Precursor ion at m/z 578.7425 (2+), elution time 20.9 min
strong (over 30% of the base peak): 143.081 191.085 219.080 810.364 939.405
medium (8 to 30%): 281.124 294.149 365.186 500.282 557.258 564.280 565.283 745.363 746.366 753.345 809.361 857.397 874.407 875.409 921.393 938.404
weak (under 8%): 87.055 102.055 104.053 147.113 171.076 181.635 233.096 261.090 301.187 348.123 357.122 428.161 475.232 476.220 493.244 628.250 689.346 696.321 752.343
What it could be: {"SMEGGMAQAM[+15.9949]K": 0.99}
Cleavages seen: 8 of 10; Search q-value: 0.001; Stretches of unproven order: S1-M2, G5-M6
What each peak is: 102.055 imm. E; 104.053 imm. M; 147.113 y1; 191.085 a2; 219.080 b2; 233.096 internal ME-CO; 261.090 internal ME; 294.149 y2; 301.187 y3-CH4SO; 348.123 b3; 365.186 y3; 475.232 y4-H2O; 476.220 y4-NH3; 493.244 y4; 500.282 y5-CH4SO; 564.280 y5; 745.363 y8-CH4SO; 752.343 y7; 809.361 y8; 874.407 y9-CH4SO; 938.404 y9

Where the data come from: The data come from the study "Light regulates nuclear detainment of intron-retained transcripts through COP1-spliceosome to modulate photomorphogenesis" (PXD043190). Derived from Arabidopsis thaliana. Sample conditions: genotype: DCS1 overexpression (YFP tag); treatment: immunoprecipitation bait DCS1 (YFP tag). The digesting enzyme was trypsin. The fragmentation method was HCD, and the measurements were made on Orbitrap Fusion.